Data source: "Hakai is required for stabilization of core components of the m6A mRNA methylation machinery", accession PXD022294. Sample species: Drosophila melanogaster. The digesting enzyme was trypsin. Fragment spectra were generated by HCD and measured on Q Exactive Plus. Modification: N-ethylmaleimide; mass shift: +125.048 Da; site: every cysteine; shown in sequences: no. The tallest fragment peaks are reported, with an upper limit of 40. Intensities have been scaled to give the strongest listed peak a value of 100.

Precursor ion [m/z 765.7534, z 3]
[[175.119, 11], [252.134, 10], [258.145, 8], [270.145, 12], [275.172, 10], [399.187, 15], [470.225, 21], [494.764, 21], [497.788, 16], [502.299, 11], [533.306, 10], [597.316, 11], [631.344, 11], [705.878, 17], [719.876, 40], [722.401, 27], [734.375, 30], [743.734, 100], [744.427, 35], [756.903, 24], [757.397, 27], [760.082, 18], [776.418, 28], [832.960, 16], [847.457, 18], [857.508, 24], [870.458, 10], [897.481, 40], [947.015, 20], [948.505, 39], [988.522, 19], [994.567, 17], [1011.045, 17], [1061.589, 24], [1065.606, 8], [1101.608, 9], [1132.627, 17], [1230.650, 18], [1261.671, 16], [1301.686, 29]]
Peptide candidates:
1) VRLESAFNALEAHIIEVQQK	confident
Elemental formula: C102H167N29O31
Theoretical neutral mass: 2294.2383 Da
Mass error: +0.0 ppm
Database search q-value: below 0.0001
Measured neutral mass: 2294.238 Da
Marked peaks:
- 275.172: y2
- 502.299: y4
- 631.344: y5
- 744.427: y6
- 857.508: y7
- 994.567: y8
- 497.788: y8(2+)
- 1065.606: y9
- 533.306: y9(2+)
- 988.522: b9
- 494.764: b9(2+)
- 1101.608: b10
- 1230.650: b11
- 1301.686: b12
- 719.876: b13(2+)
- 776.418: b14(2+)
- 832.960: b15(2+)
- 897.481: b16(2+)
- 947.015: b17(2+)
- 1011.045: b18(2+)
- 258.145: y2-NH3
- 847.457: y15-NH3(2+)
- 760.082: parent-NH3(3+)